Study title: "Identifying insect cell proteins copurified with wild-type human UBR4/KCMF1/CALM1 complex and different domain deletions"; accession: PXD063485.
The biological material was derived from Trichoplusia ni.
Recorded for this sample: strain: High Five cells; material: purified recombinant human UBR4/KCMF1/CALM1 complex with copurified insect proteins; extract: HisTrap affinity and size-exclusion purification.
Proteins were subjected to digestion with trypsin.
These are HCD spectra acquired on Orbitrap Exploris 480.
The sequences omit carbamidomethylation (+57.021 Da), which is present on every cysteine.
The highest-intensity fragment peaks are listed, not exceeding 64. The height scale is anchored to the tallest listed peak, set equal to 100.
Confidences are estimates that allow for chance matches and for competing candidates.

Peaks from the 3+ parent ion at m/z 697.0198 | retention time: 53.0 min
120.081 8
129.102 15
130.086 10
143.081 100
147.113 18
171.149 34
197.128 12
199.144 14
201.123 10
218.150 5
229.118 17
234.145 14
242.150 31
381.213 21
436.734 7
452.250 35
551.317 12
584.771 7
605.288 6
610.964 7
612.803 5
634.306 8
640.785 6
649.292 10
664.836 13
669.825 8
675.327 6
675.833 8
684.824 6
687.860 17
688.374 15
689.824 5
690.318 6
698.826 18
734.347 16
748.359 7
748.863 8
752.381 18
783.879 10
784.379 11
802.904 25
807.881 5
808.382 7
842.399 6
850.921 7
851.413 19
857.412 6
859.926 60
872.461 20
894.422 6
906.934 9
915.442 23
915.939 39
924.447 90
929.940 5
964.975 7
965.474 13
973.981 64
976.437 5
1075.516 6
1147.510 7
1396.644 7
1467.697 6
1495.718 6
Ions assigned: 147.113 is y1+ +K, 234.145 is y2+ +S, 381.213 is y3+ +F, 452.250 is y4+ +A, 551.317 is y5+ +V, 688.374 is y6+ +H, 872.461 is y8+ +PS, 436.734 is y8++, 687.860 is y13++, 752.381 is y14++ +E, 802.904 is y15++ +T, 859.926 is y16++ +N, 924.447 is y17++ +E, 973.981 is y18++ +V, 143.081 is b1+ +(carb)-V, 242.150 is b2+ +V, 129.102 is y1-H2O+, 130.086 is y1-NH3+, 850.921 is y16-H2O++, 851.413 is y16-NH3++, 915.442 is y17-H2O++, 915.939 is y17-NH3++, 964.975 is y18-H2O++, 965.474 is y18-NH3++, 201.123 is int. VE-CO, 229.118 is int. VE, 120.081 is imm. F
Top hit: (carb)-VVENTEGSRTTPSHVAFSK - 85%
Calculated mass: 2088.0236 Da; Backbone bonds with an ion: 13 of 18; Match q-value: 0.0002; Protein: Heat shock 70 kDa protein cognate 5 (LOC113505692, A0A7E5WTY1); Neutral mass: 2088.038 Da; Residues whose order the peaks leave open: G7-T11, P12-S13